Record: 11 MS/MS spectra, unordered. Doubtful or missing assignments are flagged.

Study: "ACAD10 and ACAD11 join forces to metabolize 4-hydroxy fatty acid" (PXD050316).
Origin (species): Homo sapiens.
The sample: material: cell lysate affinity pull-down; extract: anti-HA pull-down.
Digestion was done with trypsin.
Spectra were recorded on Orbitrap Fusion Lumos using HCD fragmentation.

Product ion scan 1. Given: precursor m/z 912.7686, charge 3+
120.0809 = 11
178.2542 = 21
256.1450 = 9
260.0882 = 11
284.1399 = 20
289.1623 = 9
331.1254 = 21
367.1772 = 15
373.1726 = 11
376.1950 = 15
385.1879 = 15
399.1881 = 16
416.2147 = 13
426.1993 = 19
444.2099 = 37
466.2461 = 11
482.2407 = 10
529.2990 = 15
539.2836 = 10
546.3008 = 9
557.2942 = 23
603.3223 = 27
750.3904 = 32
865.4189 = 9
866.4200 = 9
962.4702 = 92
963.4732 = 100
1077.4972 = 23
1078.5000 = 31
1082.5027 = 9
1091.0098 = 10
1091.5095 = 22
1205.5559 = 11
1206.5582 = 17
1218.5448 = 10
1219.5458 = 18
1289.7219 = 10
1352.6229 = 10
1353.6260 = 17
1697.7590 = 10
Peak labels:
ion	m/z
immonium F	120.0809
int(PW-CO)	256.1450
int(SGD)	260.0882
int(PW)	284.1399
y3	289.1623
b4	331.1254
int(PWT-H2O)	367.1772
int(SGDL)	373.1726
y4	376.1950
int(PWT)	385.1879
a5	416.2147
b5-H2O	426.1993
b5	444.2099
a6	529.2990
b6-H2O	539.2836
y6	546.3008
b6	557.2942
y7	603.3223
y8	750.3904
y9	865.4189
y9 isotope	866.4200
y10	962.4702
y10 isotope	963.4732
y11	1077.4972
y11 isotope	1078.5000
y12	1205.5559
y12 isotope	1206.5582
y13	1352.6229
Peptide matches:
  ASGDLIPWTVSEQFQDPDFGGLSGGR - 0.99
PTMs: none | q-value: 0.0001 | Species: Homo sapiens | Observed mass: 2735.284 Da

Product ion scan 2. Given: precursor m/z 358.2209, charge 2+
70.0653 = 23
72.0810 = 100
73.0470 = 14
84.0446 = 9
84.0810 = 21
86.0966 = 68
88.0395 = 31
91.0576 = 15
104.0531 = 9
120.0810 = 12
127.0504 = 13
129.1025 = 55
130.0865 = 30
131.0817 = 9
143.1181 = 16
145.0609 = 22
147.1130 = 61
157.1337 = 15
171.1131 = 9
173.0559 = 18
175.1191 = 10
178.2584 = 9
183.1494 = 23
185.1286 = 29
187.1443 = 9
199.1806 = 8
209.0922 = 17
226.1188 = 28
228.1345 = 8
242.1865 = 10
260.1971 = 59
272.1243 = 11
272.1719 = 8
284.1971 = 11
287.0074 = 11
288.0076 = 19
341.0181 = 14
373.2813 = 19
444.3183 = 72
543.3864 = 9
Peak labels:
ion	m/z
immonium V	72.0810
immonium K-NH3	84.0810
immonium L/I	86.0966
a1	88.0395
y1-H2O	129.1025
y1-NH3	130.0865
int(VA-CO)	143.1181
a2	145.0609
y1	147.1130
int(AL-CO)	157.1337
int(VA)	171.1131
b2	173.0559
int(AL)	185.1286
int(GVA)	228.1345
y2-H2O	242.1865
y2	260.1971
b3	272.1243
int(VAL)	284.1971
y3	373.2813
y4	444.3183
y5	543.3864
Peptide matches:
  DGVALLK - 0.99
PTMs: none | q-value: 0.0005 | Species: Homo sapiens | Observed mass: 714.427 Da

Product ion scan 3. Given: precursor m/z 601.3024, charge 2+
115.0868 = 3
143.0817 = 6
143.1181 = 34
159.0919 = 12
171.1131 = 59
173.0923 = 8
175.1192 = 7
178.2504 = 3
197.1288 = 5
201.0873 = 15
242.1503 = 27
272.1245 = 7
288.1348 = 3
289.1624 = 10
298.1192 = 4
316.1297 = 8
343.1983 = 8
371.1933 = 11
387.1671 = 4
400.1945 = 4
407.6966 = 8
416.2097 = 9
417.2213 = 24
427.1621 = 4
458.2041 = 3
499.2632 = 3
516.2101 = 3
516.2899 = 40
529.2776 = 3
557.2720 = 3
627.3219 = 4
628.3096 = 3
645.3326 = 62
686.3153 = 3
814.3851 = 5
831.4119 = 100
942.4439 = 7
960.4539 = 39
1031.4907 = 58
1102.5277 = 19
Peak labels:
ion	m/z
int(AA-CO)	115.0868
int(AA)	143.0817
a2	143.1181
immonium W	159.0919
b2	171.1131
int(AE-CO)	173.0923
y1	175.1192
int(AE)	201.0873
b3	242.1503
int(AAE)	272.1245
int(EW-CO)	288.1348
y2	289.1624
int(EW-H2O)	298.1192
int(EW)	316.1297
a4	343.1983
b4	371.1933
int(AEW)	387.1671
y3-NH3	400.1945
y6-NH3 2+	407.6966
y6 2+	416.2097
y3	417.2213
int(AAEW)	458.2041
y4-NH3	499.2632
int(AEWE)	516.2101
y4	516.2899
a5	529.2776
b5	557.2720
y5-H2O	627.3219
y5-NH3	628.3096
y5	645.3326
b6	686.3153
y6-NH3	814.3851
y6	831.4119
y7-H2O	942.4439
y7	960.4539
y8	1031.4907
y9	1102.5277
Peptide matches:
  VAAEWEVQNR - 0.99
PTMs: none | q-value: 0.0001 | Species: Homo sapiens | Observed mass: 1200.590 Da

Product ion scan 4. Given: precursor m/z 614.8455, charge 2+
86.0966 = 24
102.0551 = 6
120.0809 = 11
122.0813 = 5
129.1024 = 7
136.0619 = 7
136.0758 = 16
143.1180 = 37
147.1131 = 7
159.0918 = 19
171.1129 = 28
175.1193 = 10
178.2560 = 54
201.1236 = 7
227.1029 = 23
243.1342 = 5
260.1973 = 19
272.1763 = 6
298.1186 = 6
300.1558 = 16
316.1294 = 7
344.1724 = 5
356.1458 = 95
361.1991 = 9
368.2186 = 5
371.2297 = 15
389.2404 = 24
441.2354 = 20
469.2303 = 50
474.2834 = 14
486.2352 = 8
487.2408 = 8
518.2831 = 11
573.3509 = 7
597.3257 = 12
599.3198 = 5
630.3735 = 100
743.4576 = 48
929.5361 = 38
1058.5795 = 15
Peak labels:
ion	m/z
immonium L/I	86.0966
immonium E	102.0551
a2	143.1180
immonium W	159.0918
b2	171.1129
y1	175.1193
b3	300.1558
y2-NH3	344.1724
y2	361.1991
y3	474.2834
b4	486.2352
y4	573.3509
y6	743.4576
y7	929.5361
y8	1058.5795
Peptide matches:
  GLEWVAVIWR - 0.99
PTMs: none | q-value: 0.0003 | Species: Homo sapiens | Observed mass: 1227.676 Da

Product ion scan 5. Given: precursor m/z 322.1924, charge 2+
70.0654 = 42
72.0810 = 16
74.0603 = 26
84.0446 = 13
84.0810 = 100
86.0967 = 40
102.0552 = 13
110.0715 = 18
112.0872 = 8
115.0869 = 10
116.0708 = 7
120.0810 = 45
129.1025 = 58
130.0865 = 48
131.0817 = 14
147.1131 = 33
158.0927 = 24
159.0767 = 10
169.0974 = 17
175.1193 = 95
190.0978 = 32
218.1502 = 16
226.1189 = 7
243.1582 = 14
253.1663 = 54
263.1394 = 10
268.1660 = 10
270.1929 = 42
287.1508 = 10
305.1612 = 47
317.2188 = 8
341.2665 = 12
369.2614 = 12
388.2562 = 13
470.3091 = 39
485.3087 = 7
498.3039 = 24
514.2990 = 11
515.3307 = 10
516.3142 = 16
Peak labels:
ion	m/z
immonium P	70.0654
immonium V	72.0810
a1	74.0603
immonium K-NH3	84.0810
y1-H2O	129.1025
y1-NH3	130.0865
a2	131.0817
y1	147.1131
b2	159.0767
y2	218.1502
int(GPA)	226.1189
y5 2+	243.1582
int(PAV)	268.1660
y3	317.2188
y4	388.2562
y5	485.3087
Peptide matches:
  TGPAVAK - 0.99
PTMs: none | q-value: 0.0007 | Species: Homo sapiens | Observed mass: 642.370 Da

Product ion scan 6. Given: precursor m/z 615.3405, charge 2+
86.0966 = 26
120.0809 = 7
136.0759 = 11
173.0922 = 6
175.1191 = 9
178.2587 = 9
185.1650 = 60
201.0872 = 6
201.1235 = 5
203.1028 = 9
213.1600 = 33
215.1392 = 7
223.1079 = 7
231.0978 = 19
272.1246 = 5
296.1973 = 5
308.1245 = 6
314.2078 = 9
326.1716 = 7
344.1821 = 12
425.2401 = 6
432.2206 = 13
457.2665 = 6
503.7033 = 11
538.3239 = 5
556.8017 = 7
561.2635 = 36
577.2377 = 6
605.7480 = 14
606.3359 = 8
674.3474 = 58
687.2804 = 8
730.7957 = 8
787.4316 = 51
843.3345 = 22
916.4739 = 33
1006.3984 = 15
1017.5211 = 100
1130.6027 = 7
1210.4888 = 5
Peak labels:
ion	m/z
immonium L/I	86.0966
y1	175.1191
a2	185.1650
int(TE-CO)	203.1028
b2	213.1600
int(LT)	215.1392
int(TE)	231.0978
b3-H2O	296.1973
b3	314.2078
int(LTE-H2O)	326.1716
int(LTE)	344.1821
b4-H2O	425.2401
y3	432.2206
int(LTEL)	457.2665
b5-H2O	538.3239
y9-H2O 2+	556.8017
y4	561.2635
prec-H2O 2+	606.3359
y5	674.3474
y6	787.4316
y7	916.4739
y8	1017.5211
y9	1130.6027
Peptide matches:
  VLTELLEQER - 0.99
PTMs: none | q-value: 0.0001 | Species: Homo sapiens | Observed mass: 1228.666 Da

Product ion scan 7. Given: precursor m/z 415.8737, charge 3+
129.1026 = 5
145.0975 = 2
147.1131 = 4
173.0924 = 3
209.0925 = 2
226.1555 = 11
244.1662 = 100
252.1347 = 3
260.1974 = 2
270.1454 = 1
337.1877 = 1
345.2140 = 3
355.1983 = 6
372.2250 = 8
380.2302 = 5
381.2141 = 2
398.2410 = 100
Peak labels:
ion	m/z
y1-H2O	129.1026
y1	147.1131
Peptide matches:
  SREPTGVEENK - 0.60
Observed mass: 1244.599 Da

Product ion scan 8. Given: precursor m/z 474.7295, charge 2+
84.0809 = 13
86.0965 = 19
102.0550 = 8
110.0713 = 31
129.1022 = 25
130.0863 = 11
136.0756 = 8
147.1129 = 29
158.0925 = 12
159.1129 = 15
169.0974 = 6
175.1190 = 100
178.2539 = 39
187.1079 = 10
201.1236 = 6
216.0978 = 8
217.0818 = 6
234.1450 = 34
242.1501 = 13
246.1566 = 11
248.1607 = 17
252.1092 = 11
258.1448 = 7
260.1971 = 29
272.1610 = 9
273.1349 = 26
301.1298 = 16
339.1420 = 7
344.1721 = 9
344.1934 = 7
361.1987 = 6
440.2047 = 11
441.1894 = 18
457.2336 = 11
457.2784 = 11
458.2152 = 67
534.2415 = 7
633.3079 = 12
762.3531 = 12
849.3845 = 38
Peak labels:
ion	m/z
immonium K-NH3	84.0809
immonium E	102.0550
y1-H2O	129.1022
y1-NH3	130.0863
y1	147.1129
a2	159.1129
b2-H2O	169.0974
b2	187.1079
y2-H2O	258.1448
y4	534.2415
y5	633.3079
y6	762.3531
y7	849.3845
Peptide matches:
  VSEVEEEK - 0.99
PTMs: none | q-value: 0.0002 | Species: Homo sapiens | Observed mass: 947.444 Da

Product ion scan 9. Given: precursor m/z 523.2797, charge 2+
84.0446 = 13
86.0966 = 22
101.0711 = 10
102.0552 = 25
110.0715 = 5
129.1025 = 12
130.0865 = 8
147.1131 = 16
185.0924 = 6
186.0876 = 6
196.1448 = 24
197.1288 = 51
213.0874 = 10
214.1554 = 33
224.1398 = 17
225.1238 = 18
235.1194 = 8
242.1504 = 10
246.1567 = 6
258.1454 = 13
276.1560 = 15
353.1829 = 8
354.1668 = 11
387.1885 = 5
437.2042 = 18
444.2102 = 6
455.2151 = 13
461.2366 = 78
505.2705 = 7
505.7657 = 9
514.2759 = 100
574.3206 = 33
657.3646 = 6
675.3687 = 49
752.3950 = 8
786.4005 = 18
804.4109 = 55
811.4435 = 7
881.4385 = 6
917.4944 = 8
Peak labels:
ion	m/z
immonium E-H2O	84.0446
immonium L/I	86.0966
a1	101.0711
immonium E	102.0552
y1-H2O	129.1025
y1-NH3	130.0865
y1	147.1131
int(GQ)	186.0876
a2	214.1554
b2-H2O	224.1398
b2-NH3	225.1238
b2	242.1504
y2-H2O	258.1454
y2	276.1560
b3-H2O	353.1829
b3-NH3	354.1668
y3-NH3	387.1885
y4-NH3	444.2102
b4-NH3	455.2151
y4	461.2366
prec-H2O 2+	514.2759
y5	574.3206
y6-H2O	657.3646
y6	675.3687
b7-H2O	752.3950
y7-H2O	786.4005
y7	804.4109
b8-H2O	881.4385
y8	917.4944
Peptide matches:
  QLETLGQEK - 0.99
PTMs: none | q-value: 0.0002 | Species: Homo sapiens | Observed mass: 1044.545 Da

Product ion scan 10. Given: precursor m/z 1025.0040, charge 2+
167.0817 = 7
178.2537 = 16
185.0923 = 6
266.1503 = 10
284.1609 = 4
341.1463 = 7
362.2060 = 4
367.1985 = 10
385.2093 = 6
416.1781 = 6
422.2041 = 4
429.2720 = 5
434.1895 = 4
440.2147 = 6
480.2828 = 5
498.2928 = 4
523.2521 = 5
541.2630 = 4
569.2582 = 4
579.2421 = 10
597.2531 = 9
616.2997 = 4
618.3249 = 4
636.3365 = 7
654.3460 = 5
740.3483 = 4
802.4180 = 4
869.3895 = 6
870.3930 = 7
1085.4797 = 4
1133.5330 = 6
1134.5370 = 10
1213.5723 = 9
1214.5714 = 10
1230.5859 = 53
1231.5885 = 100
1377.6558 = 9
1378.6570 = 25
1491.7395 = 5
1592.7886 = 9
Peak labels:
ion	m/z
int(PSV-H2O)	266.1503
int(PSV)	284.1609
b4-H2O	341.1463
y3	362.2060
int(PSVT)	385.2093
b5-H2O	440.2147
int(PSVTL)	498.2928
b6-H2O	541.2630
b7-H2O	654.3460
y10	1133.5330
y11-NH3	1213.5723
y11-NH3 isotope	1214.5714
y11	1230.5859
y12	1377.6558
Peptide matches:
  SSPSVTLFPPSSEELETNK - 0.60
Observed mass: 2047.993 Da

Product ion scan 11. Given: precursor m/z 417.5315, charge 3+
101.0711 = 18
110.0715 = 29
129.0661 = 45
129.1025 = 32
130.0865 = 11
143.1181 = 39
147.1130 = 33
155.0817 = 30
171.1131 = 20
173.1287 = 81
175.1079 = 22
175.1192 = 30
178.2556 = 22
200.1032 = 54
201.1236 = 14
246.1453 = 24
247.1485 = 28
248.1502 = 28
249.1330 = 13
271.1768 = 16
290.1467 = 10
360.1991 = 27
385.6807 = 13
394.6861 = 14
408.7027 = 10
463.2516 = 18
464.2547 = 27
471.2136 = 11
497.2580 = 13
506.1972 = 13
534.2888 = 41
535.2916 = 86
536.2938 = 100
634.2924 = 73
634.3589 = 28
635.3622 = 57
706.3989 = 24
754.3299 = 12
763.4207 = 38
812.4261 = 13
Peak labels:
ion	m/z
immonium Q	101.0711
immonium H	110.0715
y1	175.1192
y4 2+	249.1330
y3	360.1991
b4	471.2136
y4	497.2580
b7	754.3299
Peptide matches:
  RPC(cam)GPGEHGQR - 0.90
PTMs: carbamidomethylation on C3 | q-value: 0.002 | Species: Homo sapiens | Observed mass: 1249.573 Da